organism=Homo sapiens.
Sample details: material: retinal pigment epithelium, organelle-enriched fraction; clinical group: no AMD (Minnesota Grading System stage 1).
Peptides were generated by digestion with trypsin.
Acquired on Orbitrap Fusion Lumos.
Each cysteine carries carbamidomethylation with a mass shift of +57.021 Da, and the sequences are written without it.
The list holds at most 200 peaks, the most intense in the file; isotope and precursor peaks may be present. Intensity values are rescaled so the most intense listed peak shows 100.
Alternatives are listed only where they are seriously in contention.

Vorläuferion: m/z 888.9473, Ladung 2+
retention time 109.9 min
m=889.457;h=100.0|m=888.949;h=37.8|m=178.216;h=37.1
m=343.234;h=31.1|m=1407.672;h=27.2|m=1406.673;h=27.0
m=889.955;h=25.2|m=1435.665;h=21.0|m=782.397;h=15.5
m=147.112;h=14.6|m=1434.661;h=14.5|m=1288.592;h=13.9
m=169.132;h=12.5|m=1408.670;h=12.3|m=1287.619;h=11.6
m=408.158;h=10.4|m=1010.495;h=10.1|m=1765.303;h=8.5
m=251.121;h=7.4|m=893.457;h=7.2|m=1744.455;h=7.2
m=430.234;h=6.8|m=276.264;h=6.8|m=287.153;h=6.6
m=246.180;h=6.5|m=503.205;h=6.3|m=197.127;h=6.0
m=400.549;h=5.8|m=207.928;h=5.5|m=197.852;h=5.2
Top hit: FRYPFAPMYGGFPVK
Certainty: 90%
Other candidates: none
Chemical formula: C89H121N19O18S | Precursor error: -3.2 ppm | Intensity explained: 46% | Bonds covered: 6 of 14 | Source protein: DGAT1/2-independent enzyme synthesizing storage lipids (TMEM68, Q96MH6) | Protein's organism: Homo sapiens
Peak identities: y1 (147.11) | y2 (246.18) | b2-NH3 (287.15) | y3 (343.23) | b6 (782.40) | parent++ (888.95) | b8 (1010.50) | b11 (1287.62) | a12 (1406.67) | a12 isotope (1407.67) | a12 2nd isotope (1408.67) | b12 (1434.66) | b12 isotope (1435.67)